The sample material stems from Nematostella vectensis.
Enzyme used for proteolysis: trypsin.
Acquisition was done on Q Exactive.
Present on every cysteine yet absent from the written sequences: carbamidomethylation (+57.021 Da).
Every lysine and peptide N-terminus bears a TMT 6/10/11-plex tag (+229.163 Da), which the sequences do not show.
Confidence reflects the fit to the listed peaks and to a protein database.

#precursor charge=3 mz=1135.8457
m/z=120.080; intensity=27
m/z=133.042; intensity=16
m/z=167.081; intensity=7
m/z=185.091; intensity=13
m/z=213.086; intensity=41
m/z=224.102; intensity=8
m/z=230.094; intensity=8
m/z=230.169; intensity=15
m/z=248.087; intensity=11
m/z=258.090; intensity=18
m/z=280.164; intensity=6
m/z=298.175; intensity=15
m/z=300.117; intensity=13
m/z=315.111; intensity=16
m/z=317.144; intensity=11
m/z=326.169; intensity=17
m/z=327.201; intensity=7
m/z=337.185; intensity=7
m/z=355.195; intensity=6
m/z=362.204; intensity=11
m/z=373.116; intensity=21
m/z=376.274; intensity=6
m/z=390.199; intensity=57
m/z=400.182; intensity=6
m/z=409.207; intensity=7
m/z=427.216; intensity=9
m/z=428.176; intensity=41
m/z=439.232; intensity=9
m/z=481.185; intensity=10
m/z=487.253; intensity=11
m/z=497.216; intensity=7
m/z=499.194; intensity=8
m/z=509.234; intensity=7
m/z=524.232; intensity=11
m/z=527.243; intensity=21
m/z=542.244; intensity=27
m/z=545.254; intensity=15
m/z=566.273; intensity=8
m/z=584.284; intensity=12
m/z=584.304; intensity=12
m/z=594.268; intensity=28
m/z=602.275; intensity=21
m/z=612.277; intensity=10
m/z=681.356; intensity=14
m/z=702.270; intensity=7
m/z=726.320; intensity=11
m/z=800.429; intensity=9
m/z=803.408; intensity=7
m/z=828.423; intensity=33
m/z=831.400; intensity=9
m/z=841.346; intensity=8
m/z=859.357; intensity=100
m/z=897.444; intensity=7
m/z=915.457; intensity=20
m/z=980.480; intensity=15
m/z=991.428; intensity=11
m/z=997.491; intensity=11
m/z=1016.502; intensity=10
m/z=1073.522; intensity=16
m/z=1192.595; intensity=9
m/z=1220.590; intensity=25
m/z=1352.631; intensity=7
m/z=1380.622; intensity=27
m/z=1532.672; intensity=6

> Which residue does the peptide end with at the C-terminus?
D, aspartate.

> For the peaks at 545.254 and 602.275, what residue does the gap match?
Taking the difference yields 57.021, in agreement with glycine (G), residue mass 57.021.

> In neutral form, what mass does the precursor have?
3404.515 Da, calculated as (m/z − 1.00728) × 3.

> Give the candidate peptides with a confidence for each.
CPPPFSTGFCPDITDVPSDQVPCGPSIND (0.99)

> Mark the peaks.
248.087 is y2, 545.254 is y5, 602.275 is y6, 859.357 is y8, 390.199 is b1, 487.253 is b2, 584.304 is b3, 681.356 is b4, 828.423 is b5, 915.457 is b6, 1016.502 is b7, 1073.522 is b8, 1220.590 is b9, 1380.622 is b10, 527.243 is y5-H2O, 841.346 is y8-H2O, 897.444 is b6-H2O, 362.204 is a1, 800.429 is a5, 1192.595 is a9, 1352.631 is a10, 167.081 is int PS-H2O, 185.091 is int PS, 213.086 is int PD, 230.094 is int CP-CO, 258.090 is int CP, 280.164 is int PSI-H2O, 298.175 is int PSI, 300.117 is int PSD, 315.111 is int PCG, 326.169 is int PDI, 355.195 is int GPSI, 373.116 is int CPD, 427.216 is int PDIT, 428.176 is int PSDQ, 439.232 is int PPPF, 499.194 is int PCGPS, 542.244 is int PDITD, 612.277 is int PCGPSI, 120.080 is Imm-F, 133.042 is Imm-C(cam), 230.169 is whole tag

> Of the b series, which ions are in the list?
b1, b2, b3, b4, b5, b6, b7, b8, b9 and b10.